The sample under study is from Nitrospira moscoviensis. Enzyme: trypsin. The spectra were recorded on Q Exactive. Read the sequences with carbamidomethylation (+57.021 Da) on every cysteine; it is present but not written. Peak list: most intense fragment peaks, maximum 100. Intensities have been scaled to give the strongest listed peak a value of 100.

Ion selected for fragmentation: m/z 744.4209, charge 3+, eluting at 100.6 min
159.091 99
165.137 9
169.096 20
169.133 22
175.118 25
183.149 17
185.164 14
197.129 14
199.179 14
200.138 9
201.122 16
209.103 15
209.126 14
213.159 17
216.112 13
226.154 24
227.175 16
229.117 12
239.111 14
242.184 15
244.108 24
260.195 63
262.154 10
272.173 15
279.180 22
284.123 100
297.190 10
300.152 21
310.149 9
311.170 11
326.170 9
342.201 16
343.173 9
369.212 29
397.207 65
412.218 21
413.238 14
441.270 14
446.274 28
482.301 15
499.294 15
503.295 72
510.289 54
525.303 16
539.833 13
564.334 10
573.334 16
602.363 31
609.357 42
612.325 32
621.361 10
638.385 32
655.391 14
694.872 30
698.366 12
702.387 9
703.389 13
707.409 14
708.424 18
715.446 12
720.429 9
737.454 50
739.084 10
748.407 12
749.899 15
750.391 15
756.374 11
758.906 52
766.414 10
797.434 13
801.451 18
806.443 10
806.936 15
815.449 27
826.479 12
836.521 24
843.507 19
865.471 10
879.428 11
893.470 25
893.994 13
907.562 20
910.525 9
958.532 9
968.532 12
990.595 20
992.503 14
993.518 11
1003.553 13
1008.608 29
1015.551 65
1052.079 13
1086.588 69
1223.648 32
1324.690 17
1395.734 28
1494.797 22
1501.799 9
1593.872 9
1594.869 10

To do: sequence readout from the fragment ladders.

The neutral mass of the precursor (m/z 744.4209, 3+) is 2230.241 Da.

Start at 19.018 (water plus a proton) and follow the y series from the C-terminus:
y2 260.195: +241.177 = a gap that fits K + L/I (order open)
y3 446.274: +186.079 = W
y4 503.295: +57.021 = G
y5 602.363: +99.068 = V
y6 715.446: +113.083 = L/I
y7 843.507: +128.061 = Q
y8 958.532: +115.025 = D
y9 1015.551: +57.019 = G
y10 1086.588: +71.037 = A
y11 1223.648: +137.060 = H
y12 1324.690: +101.042 = T
y13 1395.734: +71.044 = A
y14 1494.797: +99.063 = V
y15 1593.872: +99.075 = V
From the last y ion to the intact peptide (MH+): 637.38 = a stretch of undetermined residues

Here is the b series, read from the N-terminus and starting from a proton (1.007):
b2 226.154: +225.147 = a gap that fits K + P (order open)
b3 297.190: +71.036 = A
b4 412.218: +115.028 = D
b5 525.303: +113.085 = L/I
b6 638.385: +113.082 = L/I
b7 737.454: +99.069 = V
b8 836.521: +99.067 = V
b9 907.562: +71.041 = A
b10 1008.608: +101.046 = T

The steps fix [gap 225.147]ADLLVVATHAGDQLVGW[gap 241.177], where a mass stands for residues that they leave open. Leu and Ile weigh the same, so both are written L.

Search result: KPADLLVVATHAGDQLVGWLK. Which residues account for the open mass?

225.147 Da is KP, whose residues add up to 225.148.
241.177 Da is LK, whose residues add up to 241.179.
The peptide's calculated mass is 2230.247 Da.

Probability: 0.99
Explained peaks: internal PAD at 284.123, imm(W) at 159.091, y4 at 503.295, y10 at 1086.588, internal PADL at 397.207, y9 at 1015.551, y2 at 260.195, internal PADLL at 510.289, b15²⁺ at 758.906, b7 at 737.454, internal PADLLV at 609.357, y11²⁺ at 612.325, b6 at 638.385, y11 at 1223.648, y5 at 602.363, b14²⁺ at 694.872, b10 at 1008.608, y3 at 446.274, y13 at 1395.734, b16²⁺ at 815.449, b2 at 226.154, internal GW at 244.108, b8 at 836.521, y14 at 1494.797, b3-H2O at 279.180, internal ADL at 300.152, b4 at 412.218, internal PA at 169.096, b9 at 907.562, b10-H2O at 990.595, y7 at 843.507, y12 at 1324.690, internal LV at 213.159, b5 at 525.303, internal LL at 227.175, internal DL-CO at 201.122, b11²⁺ at 573.334, internal DLL at 342.201, internal HA at 209.103, b15-NH3²⁺ at 750.391, b16-NH3²⁺ at 806.936, y2-H2O at 242.184, b15-H2O²⁺ at 749.899, b2-NH3 at 209.126, internal ADLL at 413.238, internal DLLV at 441.270, internal LV-CO at 185.164, internal TH at 239.111, internal LL-CO at 199.179, y15²⁺ at 797.434, internal GW-CO at 216.112, y19²⁺ at 1003.553, y20²⁺ at 1052.079, internal DL at 229.117, y6 at 715.446, y13²⁺ at 698.366, y7-NH3 at 826.479, b16-H2O²⁺ at 806.443, y15+i at 1594.869, b11-H2O²⁺ at 564.334, b6-NH3 at 621.361, b3 at 297.190, y8 at 958.532, y17²⁺ at 910.525, internal ATH at 310.149, b7-NH3 at 720.429, internal VGW at 343.173, y15 at 1593.872